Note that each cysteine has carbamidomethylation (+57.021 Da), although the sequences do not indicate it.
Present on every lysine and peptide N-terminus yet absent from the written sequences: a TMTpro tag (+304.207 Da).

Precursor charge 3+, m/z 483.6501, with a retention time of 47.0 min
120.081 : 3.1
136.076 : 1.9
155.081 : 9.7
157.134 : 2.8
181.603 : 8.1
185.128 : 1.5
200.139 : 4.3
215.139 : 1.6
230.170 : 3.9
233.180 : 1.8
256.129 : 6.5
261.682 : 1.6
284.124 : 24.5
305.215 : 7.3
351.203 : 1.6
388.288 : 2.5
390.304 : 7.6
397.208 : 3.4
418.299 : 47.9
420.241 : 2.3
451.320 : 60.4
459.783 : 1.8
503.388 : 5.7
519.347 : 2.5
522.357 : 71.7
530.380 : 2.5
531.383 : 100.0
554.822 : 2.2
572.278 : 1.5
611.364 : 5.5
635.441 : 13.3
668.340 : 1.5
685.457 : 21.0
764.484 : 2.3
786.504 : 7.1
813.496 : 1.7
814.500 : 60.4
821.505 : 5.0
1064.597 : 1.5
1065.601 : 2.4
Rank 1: LLPGELAK (99%)
PTMs: only the fixed ones
Intensity explained: 89%
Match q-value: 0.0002
Peptide ends: one end was not made by the enzyme
Residues whose order the peaks leave open: none
Interpreted peaks: [(531.383, "b2"), (522.357, "y2"), (451.320, "y1"), (814.500, "b5"), (418.299, "b1"), (284.124, "int(PGE)"), (685.457, "b4"), (635.441, "y3"), (155.081, "int(PG)"), (390.304, "a1"), (305.215, "whole tag"), (786.504, "a5"), (503.388, "a2"), (821.505, "y5"), (397.208, "int(LPGE)"), (157.134, "int(LA-28)"), (764.484, "y4"), (459.783, "y6^2"), (261.682, "y2^2"), (185.128, "int(LA)")]

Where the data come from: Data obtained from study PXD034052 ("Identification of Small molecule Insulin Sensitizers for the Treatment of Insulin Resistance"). The material is from Mus musculus. The sample: multiplex: pooled TMTpro-16plex channels of mixed experimental conditions. Enzymatic digestion was performed using trypsin. The instrument in this experiment was Orbitrap Eclipse; ions were fragmented by HCD.